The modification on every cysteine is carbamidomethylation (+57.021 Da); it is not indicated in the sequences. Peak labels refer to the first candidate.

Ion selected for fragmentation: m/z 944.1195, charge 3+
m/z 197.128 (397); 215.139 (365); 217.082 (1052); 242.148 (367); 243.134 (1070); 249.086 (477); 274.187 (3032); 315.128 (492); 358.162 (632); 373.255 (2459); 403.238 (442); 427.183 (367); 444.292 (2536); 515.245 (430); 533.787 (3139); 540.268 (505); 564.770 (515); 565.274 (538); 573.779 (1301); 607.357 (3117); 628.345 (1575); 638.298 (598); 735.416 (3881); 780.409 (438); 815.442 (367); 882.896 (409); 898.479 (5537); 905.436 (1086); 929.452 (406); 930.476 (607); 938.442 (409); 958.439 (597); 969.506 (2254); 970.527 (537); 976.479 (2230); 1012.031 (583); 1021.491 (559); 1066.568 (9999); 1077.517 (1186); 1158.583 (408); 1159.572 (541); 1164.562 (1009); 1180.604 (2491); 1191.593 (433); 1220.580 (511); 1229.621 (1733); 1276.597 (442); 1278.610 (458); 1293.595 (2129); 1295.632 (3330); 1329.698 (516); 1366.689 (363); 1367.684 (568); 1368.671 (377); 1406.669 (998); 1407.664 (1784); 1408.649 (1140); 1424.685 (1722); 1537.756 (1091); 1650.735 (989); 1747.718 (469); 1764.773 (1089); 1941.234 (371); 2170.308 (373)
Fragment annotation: 215.139 internal EL-28, 217.082 internal SE, 242.148 b3, 243.134 internal EL, 274.187 y2, 358.162 internal LED, 373.255 y3, 444.292 y4, 515.245 b6, 533.787 y9^2, 573.779 b12-18^2, 607.357 y5, 638.298 b13-18^2, 735.416 y6, 882.896 b17^2, 898.479 y7, 905.436 b9, 938.442 parent-17^3, 958.439 b19-17^2, 969.506 y8, 976.479 b10, 1066.568 y9, 1077.517 b11, 1164.562 b12, 1180.604 y10, 1278.610 y11-17, 1293.595 b13, 1295.632 y11, 1406.669 b14, 1407.664 y12-17, 1424.685 y12, 1537.756 y13, 1650.735 b16, 1764.773 b17
ID: GALDASKDFATSELEDNPAYQYAVVR, probability 99%
Elemental formula: C124H188N32O44 | Taxon: Bacillus subtilis | Measured neutral mass: 2829.337 Da | Order not shown by the fragments: G1-L3, D4-S6, K7-F9, V25-R26

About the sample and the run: The study's record names Escherichia coli and Bacillus subtilis subsp. subtilis 6051-HGW. Cell pellets lysed in SDS/DTT buffer at 95 °C, FASP tryptic digestion; 400-800 ng peptides on C18 precolumn and 50 cm PepMap C18 column, 140 min gradient, Q Exactive Plus, MS1 resolution 70,000, data-dependent MS/MS. Proteins were proteolysed with trypsin. The mass spectrometer used was Q Exactive Plus, with HCD as the fragmentation method.